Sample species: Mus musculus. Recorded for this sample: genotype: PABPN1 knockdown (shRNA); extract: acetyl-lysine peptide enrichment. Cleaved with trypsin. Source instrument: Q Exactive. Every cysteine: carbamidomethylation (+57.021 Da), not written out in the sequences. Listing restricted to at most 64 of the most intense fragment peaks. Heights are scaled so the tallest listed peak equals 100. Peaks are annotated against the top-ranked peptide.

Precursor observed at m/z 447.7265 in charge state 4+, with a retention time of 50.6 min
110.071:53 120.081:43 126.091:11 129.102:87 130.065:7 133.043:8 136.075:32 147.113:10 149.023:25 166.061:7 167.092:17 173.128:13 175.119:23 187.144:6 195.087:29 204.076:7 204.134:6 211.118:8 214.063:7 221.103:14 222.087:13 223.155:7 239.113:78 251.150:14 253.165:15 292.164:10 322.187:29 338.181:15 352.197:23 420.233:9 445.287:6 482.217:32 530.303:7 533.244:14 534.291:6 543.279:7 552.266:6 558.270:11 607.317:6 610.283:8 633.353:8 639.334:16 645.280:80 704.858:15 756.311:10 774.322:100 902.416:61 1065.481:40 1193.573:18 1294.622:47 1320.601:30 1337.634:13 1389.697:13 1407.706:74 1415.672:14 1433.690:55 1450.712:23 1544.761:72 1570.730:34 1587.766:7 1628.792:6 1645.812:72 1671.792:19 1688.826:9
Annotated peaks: [(175.119, "y1"), (322.187, "y2"), (482.217, "y3"), (645.280, "y4"), (774.322, "y5"), (902.416, "y6"), (1065.481, "y7"), (533.244, "y7 2+"), (1337.634, "y9"), (1450.712, "y10"), (1587.766, "y11"), (1688.826, "y12"), (338.181, "b3"), (756.311, "y5-H2O"), (610.283, "y8-NH3 2+"), (1320.601, "y9-NH3"), (1433.690, "y10-NH3"), (1570.730, "y11-NH3"), (1671.792, "y12-NH3"), (173.128, "a2"), (211.118, "internal TH-CO"), (221.103, "internal TH-H2O"), (223.155, "internal HL-CO"), (239.113, "internal TH"), (251.150, "internal HL"), (292.164, "internal YK"), (352.197, "internal THL"), (110.071, "H immonium"), (120.081, "F immonium"), (133.043, "C(cam) immonium"), (136.075, "Y immonium")]
Possible identities:
  VTHLTK[Carbamyl]YKEYCFR (favoured, 80%)
  anything else (outside chance, 20%)